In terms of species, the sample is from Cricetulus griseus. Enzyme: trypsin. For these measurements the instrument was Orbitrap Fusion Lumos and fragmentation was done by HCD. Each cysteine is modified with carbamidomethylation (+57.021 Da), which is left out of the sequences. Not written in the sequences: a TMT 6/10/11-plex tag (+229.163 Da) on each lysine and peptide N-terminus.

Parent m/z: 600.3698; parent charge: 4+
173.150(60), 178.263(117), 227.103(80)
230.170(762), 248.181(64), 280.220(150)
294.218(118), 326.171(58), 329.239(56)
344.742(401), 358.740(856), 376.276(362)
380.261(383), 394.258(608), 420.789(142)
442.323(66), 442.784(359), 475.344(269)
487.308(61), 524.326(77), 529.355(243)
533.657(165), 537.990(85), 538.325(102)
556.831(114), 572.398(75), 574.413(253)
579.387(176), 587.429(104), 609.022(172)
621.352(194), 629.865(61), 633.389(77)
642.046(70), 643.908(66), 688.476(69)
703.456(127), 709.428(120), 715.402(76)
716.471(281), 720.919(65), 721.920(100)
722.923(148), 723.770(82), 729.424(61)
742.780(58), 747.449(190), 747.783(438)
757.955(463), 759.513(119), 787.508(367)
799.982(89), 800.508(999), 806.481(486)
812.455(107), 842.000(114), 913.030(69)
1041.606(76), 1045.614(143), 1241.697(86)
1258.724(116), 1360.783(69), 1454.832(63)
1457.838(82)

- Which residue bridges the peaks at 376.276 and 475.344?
  They sit 99.068 apart, and that matches valine (V) (residue mass 99.068).

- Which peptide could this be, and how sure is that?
  KEAPPMEKPEVVK - very high, 99%

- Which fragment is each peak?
  800.508 -> y5, 358.740 -> b2++, 230.170 -> whole tag, 394.258 -> b3++, 806.481 -> y10++, 757.955 -> y9++, 787.508 -> b3, 376.276 -> y1, 442.784 -> b4++, 716.471 -> b2, 475.344 -> y2, 574.413 -> y3, 621.352 -> b7++, 579.387 -> y6++, 609.022 -> b10+++, 533.657 -> b8+++, 703.456 -> y4, 709.428 -> y8++, 759.513 -> a3, 294.218 -> b1++, 556.831 -> b6++, 842.000 -> y11++, 812.455 -> internal PPMEK, 587.429 -> b1, 538.325 -> y10+++ isotope, 799.982 -> b8++, 1241.697 -> b7, 537.990 -> y10+++, 227.103 -> internal PE, 715.402 -> internal PMEK, 642.046 -> b11+++, 913.030 -> b10++, 688.476 -> a2, 643.908 -> y7++, 487.308 -> internal EK, 326.171 -> internal PEV

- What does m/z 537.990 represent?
  You are looking at y10+++ at m/z 537.990, which corresponds to the last 10 residues (PPMEKPEVVK), charge 3+.

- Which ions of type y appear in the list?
  y1, y2, y3, y4, y5, y6, y7, y8, y9, y10 and y11.

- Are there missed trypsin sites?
  1, C-terminal to K1.

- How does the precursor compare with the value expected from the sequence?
  Error in ppm: +1.0 (calculated m/z 600.3692).